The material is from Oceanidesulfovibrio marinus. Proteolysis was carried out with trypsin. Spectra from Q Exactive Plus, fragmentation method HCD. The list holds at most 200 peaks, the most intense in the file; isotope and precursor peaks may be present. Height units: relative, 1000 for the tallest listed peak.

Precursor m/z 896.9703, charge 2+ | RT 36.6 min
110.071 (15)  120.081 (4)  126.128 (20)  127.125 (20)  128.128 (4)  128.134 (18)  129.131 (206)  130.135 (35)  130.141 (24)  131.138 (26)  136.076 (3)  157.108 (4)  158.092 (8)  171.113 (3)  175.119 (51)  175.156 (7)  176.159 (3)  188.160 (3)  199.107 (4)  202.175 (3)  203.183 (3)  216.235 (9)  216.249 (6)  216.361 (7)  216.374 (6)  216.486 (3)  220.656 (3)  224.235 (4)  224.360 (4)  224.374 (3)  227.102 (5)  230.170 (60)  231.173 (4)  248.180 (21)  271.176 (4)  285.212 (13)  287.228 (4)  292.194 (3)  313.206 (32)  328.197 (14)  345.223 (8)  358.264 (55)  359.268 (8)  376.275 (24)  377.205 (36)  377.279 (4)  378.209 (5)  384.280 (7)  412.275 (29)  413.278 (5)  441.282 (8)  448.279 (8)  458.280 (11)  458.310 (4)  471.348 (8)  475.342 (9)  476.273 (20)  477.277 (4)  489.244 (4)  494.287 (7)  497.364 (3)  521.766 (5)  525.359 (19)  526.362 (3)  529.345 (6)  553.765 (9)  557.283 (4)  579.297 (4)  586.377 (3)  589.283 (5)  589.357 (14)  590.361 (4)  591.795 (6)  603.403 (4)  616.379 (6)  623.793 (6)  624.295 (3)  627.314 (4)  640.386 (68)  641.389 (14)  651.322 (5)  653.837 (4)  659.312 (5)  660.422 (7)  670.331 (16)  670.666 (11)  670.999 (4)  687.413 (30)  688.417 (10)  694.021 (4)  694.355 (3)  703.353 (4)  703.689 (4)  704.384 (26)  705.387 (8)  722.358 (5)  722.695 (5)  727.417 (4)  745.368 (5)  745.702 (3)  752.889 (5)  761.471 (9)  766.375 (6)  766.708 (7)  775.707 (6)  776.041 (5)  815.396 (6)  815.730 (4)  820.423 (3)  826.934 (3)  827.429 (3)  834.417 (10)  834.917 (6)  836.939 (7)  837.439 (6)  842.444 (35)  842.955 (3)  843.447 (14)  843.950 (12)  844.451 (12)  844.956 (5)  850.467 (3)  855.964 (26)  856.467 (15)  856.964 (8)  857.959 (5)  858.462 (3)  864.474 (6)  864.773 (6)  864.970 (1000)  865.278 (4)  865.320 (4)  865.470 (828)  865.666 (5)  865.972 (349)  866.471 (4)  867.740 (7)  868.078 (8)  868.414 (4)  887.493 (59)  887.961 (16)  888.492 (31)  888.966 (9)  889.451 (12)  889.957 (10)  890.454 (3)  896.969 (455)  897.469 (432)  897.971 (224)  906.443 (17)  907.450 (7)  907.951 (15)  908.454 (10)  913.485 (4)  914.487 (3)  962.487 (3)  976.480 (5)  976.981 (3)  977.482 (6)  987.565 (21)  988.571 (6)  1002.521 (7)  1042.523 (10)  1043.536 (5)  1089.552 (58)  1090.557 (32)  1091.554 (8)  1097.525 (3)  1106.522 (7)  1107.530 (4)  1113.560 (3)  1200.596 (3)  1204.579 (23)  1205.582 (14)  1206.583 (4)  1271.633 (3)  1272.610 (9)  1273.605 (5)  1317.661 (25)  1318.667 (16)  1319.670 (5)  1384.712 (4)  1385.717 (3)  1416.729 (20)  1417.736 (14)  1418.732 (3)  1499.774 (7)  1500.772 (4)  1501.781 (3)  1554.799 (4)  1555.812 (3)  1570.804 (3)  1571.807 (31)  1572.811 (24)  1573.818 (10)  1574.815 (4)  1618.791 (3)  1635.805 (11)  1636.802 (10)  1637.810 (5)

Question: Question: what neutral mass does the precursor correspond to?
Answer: The value is 1791.926 Da, the product of (m/z − 1.00728) and 2.

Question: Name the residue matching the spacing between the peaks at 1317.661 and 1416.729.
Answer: The residue matching the gap of 99.068 is valine (V), residue mass 99.068.

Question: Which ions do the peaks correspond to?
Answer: tag reporter (126.128); tag reporter (127.125); tag reporter (128.128); tag reporter (128.134); tag reporter (129.131); tag reporter (130.135); tag reporter (130.141); tag reporter (131.138); y1-H2O (157.108); y1-NH3 (158.092); y1 (175.119); tag ion (230.170); tag ion 13C (231.173); y2-NH3 (271.176); y3-NH3 (328.197); y3 (345.223); b1 (377.205); b1 13C (378.209); b2-CH4SO (412.275); b2-CH4SO 13C (413.278); y4-NH3 (441.282); a2 (448.279); y4 (458.310); b2 (476.273); b2 13C (477.277); b3-CH4SO (525.359); b3-CH4SO 13C (526.362); y5 (529.345); b3 (589.357); b3 13C (590.361); y6 (616.379); b4-CH4SO (640.386); b4-CH4SO 13C (641.389); y7 (687.413); y7 13C (688.417); b4 (704.384); b4 13C (705.387); b5-CH4SO (727.417); b6-CH4SO (842.444); b6-CH4SO 13C (843.447); b6-CH4SO 13C2 (844.451); p-CH4SO 2+ (864.970); p-CH4SO 2+ 13C (865.470); p-CH4SO 2+ 13C2 (865.972); p-CH4SO 2+ 13C3 (866.471); y9 (887.493); p-H2O 2+ (887.961); y9 13C (888.492); p 2+ (896.969); p 2+ 13C (897.469); p 2+ 13C2 (897.971); b6 (906.443); b6 13C (907.450); b7-CH4SO (913.485); b7-CH4SO 13C (914.487); b7 (977.482); y10 (1002.521); b8-CH4SO (1042.523); y11 (1089.552); y11 13C (1090.557); y11 13C2 (1091.554); b8 (1106.522); b8 13C (1107.530); b9-CH4SO (1113.560); b10-CH4SO (1200.596); y12 (1204.579); y12 13C (1205.582); y12 13C2 (1206.583); b11-CH4SO (1271.633); y13 (1317.661); y13 13C (1318.667); y13 13C2 (1319.670); b12-CH4SO (1384.712); b12-CH4SO 13C (1385.717); y14 (1416.729); y14 13C (1417.736); y14 13C2 (1418.732)

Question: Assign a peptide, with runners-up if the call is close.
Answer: [TMT6plex]-M[Oxidation]VIDSDAEASALGLR
ID confidence: 0.99